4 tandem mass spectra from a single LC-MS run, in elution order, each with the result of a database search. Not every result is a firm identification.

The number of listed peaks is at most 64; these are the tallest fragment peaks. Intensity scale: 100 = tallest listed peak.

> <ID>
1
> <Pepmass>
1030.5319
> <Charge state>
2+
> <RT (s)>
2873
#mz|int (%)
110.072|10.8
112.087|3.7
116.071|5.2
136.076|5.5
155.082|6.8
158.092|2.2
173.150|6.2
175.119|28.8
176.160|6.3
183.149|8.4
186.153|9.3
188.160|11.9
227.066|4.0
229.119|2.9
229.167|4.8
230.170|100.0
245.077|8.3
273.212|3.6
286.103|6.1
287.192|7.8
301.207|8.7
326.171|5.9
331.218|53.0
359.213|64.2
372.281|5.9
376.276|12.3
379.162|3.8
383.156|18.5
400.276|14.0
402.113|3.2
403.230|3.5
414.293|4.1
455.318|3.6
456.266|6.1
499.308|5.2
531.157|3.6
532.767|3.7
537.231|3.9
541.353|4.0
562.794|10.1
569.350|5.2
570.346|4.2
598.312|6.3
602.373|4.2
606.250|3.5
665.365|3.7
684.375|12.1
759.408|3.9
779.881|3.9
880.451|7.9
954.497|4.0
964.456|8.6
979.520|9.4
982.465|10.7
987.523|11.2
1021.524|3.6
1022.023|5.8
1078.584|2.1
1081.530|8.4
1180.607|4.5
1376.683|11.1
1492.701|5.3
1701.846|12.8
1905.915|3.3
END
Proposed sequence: (tmt)-EPLDD(-h2o)GGSVVTNYVVER
Reliability: 0.70
Other candidates: (tmt)-EPLDDGGS(-h2o)VVTNYVVER, probability 0.15; something else, probability 0.15
Too few site-determining ions to place the modification firmly.
Ions assigned for the leading candidate: {"230.17": "tag ion", "359.21": "b1", "331.22": "a1", "175.12": "y1", "383.16": "int LDD(-h2o)G", "1701.85": "y16", "684.38": "b4", "1376.68": "y13", "982.47": "b8", "979.52": "y8", "964.46": "b8-H2O", "1081.53": "b9", "880.45": "y7", "456.27": "b2", "326.17": "int PLD", "1022.02": "prec-NH3 2+", "136.08": "immonium Y", "569.35": "b3", "1180.61": "b10", "541.35": "a3", "537.23": "int PLDD(-h2o)GG", "379.16": "int TNY", "112.09": "immonium R-NH3", "665.37": "y5", "1021.52": "prec-H2O 2+", "403.23": "y3", "229.12": "int LD", "158.09": "y1-NH3", "1078.58": "y9"}

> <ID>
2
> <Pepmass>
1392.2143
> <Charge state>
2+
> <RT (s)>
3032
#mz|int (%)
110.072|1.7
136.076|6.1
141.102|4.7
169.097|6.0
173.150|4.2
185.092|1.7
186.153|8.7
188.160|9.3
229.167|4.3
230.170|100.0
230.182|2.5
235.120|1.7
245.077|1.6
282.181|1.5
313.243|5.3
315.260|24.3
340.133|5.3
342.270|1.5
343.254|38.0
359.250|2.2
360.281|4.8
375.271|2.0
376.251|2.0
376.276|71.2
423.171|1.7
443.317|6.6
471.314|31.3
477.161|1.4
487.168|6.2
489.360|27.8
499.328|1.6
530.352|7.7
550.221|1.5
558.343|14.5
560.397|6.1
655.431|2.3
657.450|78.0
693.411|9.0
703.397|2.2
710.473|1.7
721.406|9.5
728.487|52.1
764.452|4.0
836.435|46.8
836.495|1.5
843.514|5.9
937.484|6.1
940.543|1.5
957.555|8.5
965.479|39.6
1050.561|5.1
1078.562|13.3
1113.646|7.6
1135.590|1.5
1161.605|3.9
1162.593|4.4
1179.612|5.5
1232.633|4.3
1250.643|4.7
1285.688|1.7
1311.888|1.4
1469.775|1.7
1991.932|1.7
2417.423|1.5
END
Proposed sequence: (tmt)-LQSYDEITAM(ox)TGDGVNDAPALK(tmt)
Reliability: 0.99
Other candidates: none found
Ions assigned: {"230.17": "tag ion", "657.45": "y4", "376.28": "y1", "728.49": "y5", "836.44": "b5", "965.48": "b6", "343.25": "b1", "471.31": "b2", "489.36": "y2", "315.26": "a1", "558.34": "b3", "1078.56": "b7", "721.41": "b4", "693.41": "a4", "957.56": "y7", "530.35": "a3", "1113.65": "y9", "443.32": "a2", "136.08": "immonium Y", "560.40": "y3", "937.48": "a6", "169.10": "int AP", "843.51": "y6", "1179.61": "b8", "1050.56": "a7", "1250.64": "b9", "141.10": "int AP-CO", "1162.59": "b8-NH3", "1232.63": "b9-H2O", "1161.61": "b8-H2O", "359.25": "y1-NH3", "703.40": "b4-H2O", "1285.69": "y11", "1469.78": "y13-CH4SO", "1991.93": "b17-CH4SO", "245.08": "int DE", "282.18": "int PAL"}

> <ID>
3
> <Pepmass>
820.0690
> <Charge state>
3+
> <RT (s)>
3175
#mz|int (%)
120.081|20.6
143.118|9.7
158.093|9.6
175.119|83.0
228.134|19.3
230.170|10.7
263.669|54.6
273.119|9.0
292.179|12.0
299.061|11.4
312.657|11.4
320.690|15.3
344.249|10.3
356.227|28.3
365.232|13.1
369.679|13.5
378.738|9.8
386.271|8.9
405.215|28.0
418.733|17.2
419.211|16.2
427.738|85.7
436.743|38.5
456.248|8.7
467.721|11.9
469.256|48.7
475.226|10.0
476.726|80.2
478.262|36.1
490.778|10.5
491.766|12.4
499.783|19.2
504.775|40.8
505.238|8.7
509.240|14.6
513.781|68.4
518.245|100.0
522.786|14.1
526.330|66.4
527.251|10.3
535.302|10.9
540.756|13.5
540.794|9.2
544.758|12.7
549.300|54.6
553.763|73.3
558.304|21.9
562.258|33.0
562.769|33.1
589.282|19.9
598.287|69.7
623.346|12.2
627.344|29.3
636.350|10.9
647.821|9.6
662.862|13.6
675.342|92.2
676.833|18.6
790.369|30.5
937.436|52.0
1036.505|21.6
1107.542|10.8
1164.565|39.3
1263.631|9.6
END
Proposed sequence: (tmt)-RGT(ph)GGVDTAAVGAVFDISNADR
Reliability: 0.98
Other candidates: none found
Ions assigned: {"518.25": "b8-H2O 2+", "675.34": "y6", "427.74": "b7-H3PO4 2+", "175.12": "y1", "476.73": "b7 2+", "553.76": "b9-H2O 2+", "598.29": "b10 2+", "513.78": "b9-H3PO4 2+", "526.33": "b3-H3PO4", "263.67": "b3-H3PO4 2+", "549.30": "b10-H3PO4 2+", "937.44": "y8", "1164.57": "y11", "478.26": "b8-H3PO4 2+", "562.77": "b9 2+", "562.26": "y5", "790.37": "y7", "627.34": "b12-H3PO4 2+", "1036.51": "y9", "120.08": "immonium F", "589.28": "b10-H2O 2+", "228.13": "int AVG", "419.21": "b6 2+", "320.69": "b5-H3PO4 2+", "662.86": "b13-H3PO4 2+", "369.68": "b5 2+", "292.18": "b4-H3PO4 2+", "467.72": "b7-H2O 2+", "312.66": "b3 2+", "1107.54": "y10", "230.17": "tag ion", "527.25": "b8 2+", "475.23": "y4", "158.09": "y1-NH3", "1263.63": "y12", "647.82": "b11 2+", "273.12": "y2-NH3", "386.27": "b1"}

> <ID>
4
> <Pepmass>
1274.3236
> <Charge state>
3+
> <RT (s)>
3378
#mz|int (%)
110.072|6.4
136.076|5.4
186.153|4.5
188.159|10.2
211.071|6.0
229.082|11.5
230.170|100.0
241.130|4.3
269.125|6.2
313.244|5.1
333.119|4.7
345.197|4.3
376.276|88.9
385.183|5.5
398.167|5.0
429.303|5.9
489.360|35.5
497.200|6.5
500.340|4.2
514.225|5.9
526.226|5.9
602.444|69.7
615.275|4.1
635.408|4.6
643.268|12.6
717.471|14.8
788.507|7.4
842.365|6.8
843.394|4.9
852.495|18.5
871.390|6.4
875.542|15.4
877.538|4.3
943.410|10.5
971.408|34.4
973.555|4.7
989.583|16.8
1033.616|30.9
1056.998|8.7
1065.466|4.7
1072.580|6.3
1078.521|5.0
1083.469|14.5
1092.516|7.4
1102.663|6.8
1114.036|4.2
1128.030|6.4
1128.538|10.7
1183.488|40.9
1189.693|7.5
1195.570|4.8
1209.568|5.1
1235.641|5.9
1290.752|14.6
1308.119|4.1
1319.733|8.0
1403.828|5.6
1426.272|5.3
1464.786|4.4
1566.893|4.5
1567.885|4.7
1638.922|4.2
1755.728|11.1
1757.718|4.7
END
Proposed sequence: (tmt)-QREEQAEPDGTEVADK(succ)AAYLTSLNSADLLK(tmt)
Reliability: 0.35
Other candidates: something else, probability 0.65
Ions assigned: {"230.17": "tag ion", "376.28": "y1", "602.44": "y3", "489.36": "y2", "989.58": "y7", "875.54": "y6", "717.47": "y4", "1290.75": "y10", "1128.54": "b18 2+ isotope", "1057.00": "b16 2+", "1189.69": "y9", "788.51": "y5", "1092.52": "b17 2+", "1102.66": "y8", "1128.03": "b18 2+", "1403.83": "y11", "136.08": "immonium Y", "1209.57": "b19 2+", "1567.89": "y12 isotope", "1566.89": "y12", "1308.12": "b21-NH3 2+"}

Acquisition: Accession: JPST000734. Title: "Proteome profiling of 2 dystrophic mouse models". Origin (species): Mus musculus. Experimental condition: strain: C57BL/6 background; material: tibialis anterior muscle; health: mixed: healthy and Duchenne muscular dystrophy models; time: 80 weeks of age; multiplexed genotypes: wild type, mdx, mdx52 (3 mice each); fraction: IEF fraction 07. The proteins underwent trypsin digestion. Data were collected with HCD fragmentation on Q Exactive.